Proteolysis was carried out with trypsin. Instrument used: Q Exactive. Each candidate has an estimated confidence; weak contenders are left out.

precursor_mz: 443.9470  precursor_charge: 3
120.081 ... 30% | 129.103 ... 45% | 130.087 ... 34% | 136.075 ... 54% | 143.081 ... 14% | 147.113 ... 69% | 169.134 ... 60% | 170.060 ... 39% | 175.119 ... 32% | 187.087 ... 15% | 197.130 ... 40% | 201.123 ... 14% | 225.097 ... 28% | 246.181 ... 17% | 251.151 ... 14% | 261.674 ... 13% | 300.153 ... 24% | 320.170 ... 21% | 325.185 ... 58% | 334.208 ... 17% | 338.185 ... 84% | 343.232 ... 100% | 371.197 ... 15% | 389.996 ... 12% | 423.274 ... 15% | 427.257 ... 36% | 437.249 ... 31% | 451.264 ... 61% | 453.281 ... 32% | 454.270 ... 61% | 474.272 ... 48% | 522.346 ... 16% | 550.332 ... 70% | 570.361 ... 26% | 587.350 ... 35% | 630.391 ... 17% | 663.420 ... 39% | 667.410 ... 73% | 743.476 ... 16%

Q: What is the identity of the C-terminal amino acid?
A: The residue is lysine (K).

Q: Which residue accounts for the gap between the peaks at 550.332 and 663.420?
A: The residue mass of leucine or isoleucine (L/I) is 113.084, which matches the gap of 113.088.

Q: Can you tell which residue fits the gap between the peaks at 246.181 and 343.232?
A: For a gap of 97.051, the match is proline (P), with residue mass 97.053.

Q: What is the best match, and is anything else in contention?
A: ISHLVLPVQPVK
Reliability: 0.99

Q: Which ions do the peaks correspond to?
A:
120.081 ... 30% n/a | 129.103 ... 45% y1-H2O | 130.087 ... 34% y1-NH3 | 136.075 ... 54% n/a | 143.081 ... 14% n/a | 147.113 ... 69% y1 | 169.134 ... 60% internal PV-CO | 170.060 ... 39% n/a | 175.119 ... 32% n/a | 187.087 ... 15% n/a | 197.130 ... 40% internal PV | 201.123 ... 14% b2 | 225.097 ... 28% internal SH | 246.181 ... 17% y2 | 251.151 ... 14% internal HL | 261.674 ... 13% n/a | 300.153 ... 24% n/a | 320.170 ... 21% b3-H2O | 325.185 ... 58% internal PVQ | 334.208 ... 17% y6^2+ | 338.185 ... 84% b3 | 343.232 ... 100% y3 | 371.197 ... 15% n/a | 389.996 ... 12% n/a | 423.274 ... 15% n/a | 427.257 ... 36% n/a | 437.249 ... 31% internal SHLV | 451.264 ... 61% b4 | 453.281 ... 32% y4-H2O | 454.270 ... 61% y4-NH3 | 474.272 ... 48% n/a | 522.346 ... 16% n/a | 550.332 ... 70% b5 | 570.361 ... 26% y5 | 587.350 ... 35% n/a | 630.391 ... 17% n/a | 663.420 ... 39% b6 | 667.410 ... 73% y6 | 743.476 ... 16% n/a